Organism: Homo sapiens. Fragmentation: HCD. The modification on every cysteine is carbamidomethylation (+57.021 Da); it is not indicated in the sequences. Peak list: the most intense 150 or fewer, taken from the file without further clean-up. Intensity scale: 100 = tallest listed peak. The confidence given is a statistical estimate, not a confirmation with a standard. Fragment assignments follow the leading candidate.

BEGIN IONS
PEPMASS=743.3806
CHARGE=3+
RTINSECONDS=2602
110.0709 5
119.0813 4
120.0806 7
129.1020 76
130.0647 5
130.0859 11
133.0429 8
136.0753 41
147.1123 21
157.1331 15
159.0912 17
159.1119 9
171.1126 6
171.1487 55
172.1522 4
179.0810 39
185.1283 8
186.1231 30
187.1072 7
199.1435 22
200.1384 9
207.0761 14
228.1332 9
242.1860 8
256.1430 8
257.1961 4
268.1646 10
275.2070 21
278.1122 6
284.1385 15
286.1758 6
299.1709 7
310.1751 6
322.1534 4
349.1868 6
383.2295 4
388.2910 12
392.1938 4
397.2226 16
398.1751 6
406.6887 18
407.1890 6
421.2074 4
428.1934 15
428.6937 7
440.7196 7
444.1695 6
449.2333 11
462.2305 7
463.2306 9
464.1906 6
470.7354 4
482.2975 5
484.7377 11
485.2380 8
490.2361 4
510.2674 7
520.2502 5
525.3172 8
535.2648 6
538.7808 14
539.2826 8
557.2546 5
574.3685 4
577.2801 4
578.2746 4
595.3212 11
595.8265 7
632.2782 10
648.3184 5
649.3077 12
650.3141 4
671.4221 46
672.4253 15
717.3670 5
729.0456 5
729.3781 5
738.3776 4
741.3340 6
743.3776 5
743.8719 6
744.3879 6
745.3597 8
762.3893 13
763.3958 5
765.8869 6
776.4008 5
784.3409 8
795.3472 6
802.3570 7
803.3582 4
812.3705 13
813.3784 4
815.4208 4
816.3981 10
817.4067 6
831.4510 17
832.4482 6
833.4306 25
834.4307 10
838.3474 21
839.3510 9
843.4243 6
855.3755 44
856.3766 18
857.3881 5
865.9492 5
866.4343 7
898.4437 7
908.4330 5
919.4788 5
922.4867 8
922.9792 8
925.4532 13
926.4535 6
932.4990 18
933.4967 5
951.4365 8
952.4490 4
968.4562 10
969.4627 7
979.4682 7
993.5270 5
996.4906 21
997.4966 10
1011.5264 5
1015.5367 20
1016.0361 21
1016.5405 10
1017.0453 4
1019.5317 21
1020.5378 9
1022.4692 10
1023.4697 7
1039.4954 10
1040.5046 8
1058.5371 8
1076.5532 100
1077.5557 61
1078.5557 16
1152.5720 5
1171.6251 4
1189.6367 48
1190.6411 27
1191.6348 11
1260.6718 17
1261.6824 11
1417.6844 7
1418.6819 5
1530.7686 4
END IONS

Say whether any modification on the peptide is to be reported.
Yes. To report: carbamylation on the N-terminus.

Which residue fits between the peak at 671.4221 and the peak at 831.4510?
A gap of 160.0289 fits cysteine (C) with carbamidomethylation, residue mass 160.0306.

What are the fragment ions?
147.11 is y1; 275.21 is y2; 388.29 is y3; 574.37 is y4; 671.42 is y5; 831.45 is y6; 932.50 is y7; 1019.53 is y8; 510.27 is y8++; 1076.55 is y9; 538.78 is y9++; 1189.64 is y10; 595.32 is y10++; 1260.67 is y11; 1011.53 is y17++; 207.08 is b1; 392.19 is b3; 578.27 is b4; 741.33 is b5; 855.38 is b6; 428.19 is b6++; 968.46 is b7; 484.74 is b7++; 1039.50 is b8; 520.25 is b8++; 1152.57 is b9; 129.10 is y1-H2O; 130.09 is y1-NH3; 257.20 is y2-H2O; 1058.54 is y9-H2O; 1171.63 is y10-H2O; 838.35 is b6-NH3; 951.44 is b7-NH3; 1022.47 is b8-NH3; 179.08 is a1; 743.38 is p+++; 157.13 is int. LA-CO; 171.11 is int. IG; 185.13 is int. LA; 186.12 is int. GK; 200.14 is int. NL-CO; 228.13 is int. NL; 242.19 is int. LK; 256.14 is int. PW-CO; 278.11 is int. YN; 284.14 is int. PW; 299.17 is int. NLA; 397.22 is int. PWL; 444.17 is int. CPW; 462.23 is int. YNLA; 464.19 is int. WYN; 525.32 is int. PWLK; 535.26 is int. GKWY; 557.25 is int. CPWL; 133.04 is imm(C(cam)); 136.08 is imm(Y); 159.09 is imm(W); 428.69 is b6++ M+1; 485.24 is b7++ M+1; 539.28 is y9++ M+1; 595.83 is y10++ M+1; 672.43 is y5 M+1; 832.45 is y6 M+1; 839.35 is b6-NH3 M+1; 856.38 is b6 M+1; 933.50 is y7 M+1; 969.46 is b7 M+1; 1020.54 is y8 M+1; 1023.47 is b8-NH3 M+1; 1040.50 is b8 M+1; 1077.56 is y9 M+1; 1078.56 is y9 M+2; 1190.64 is y10 M+1; 1191.63 is y10 M+2; 1261.68 is y11 M+1

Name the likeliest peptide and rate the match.
1) [Carbamyl]-YGKWYNLAIGSTCPWLKK, very strong
Probable co-eluting peptide: VVSVLTVLHQDWLNGKEYK (3+), giving 199.14 is b2; 286.18 is b3; 310.18 is y2; 738.38 is y6; 1417.68 is y11; 1530.77 is y12